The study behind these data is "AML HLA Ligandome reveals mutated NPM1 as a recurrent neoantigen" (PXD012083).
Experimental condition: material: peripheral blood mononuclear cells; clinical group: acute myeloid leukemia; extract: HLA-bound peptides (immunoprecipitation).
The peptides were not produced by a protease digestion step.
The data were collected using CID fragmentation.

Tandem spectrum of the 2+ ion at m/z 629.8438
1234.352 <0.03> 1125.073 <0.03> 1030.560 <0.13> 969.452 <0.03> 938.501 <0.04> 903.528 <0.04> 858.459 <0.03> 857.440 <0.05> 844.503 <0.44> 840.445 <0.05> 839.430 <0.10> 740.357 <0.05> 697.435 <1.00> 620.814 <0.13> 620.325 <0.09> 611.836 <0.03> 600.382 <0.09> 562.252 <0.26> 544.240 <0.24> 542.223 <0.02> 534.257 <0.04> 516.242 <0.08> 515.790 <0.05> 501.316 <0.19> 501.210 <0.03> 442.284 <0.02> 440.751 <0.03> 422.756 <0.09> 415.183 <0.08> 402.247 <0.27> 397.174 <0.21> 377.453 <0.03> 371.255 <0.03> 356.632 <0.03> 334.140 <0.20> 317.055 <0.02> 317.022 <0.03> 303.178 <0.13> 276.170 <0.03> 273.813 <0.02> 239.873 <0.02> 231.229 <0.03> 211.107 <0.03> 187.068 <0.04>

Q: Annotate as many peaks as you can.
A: 211.107 b2-H2O | 303.178 y2 | 334.140 internal-GEF | 397.174 b4-H2O | 402.247 y3 | 415.183 b4 | 422.756 y7++ | 501.316 y4 | 515.790 y9++ | 534.257 a5 | 544.240 b5-H2O | 562.252 b5 | 600.382 y5 | 697.435 y6 | 740.357 b7-H2O | 839.430 b8-H2O | 844.503 y7 | 857.440 b8 | 938.501 b9-H2O

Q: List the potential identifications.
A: EVGEFPVVVQR, probability 99%

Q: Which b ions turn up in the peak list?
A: b4, b5 and b8.

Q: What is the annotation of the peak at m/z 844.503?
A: The annotation at m/z 844.503 is y7, which stands for the last 7 residues (FPVVVQR), charge 1+.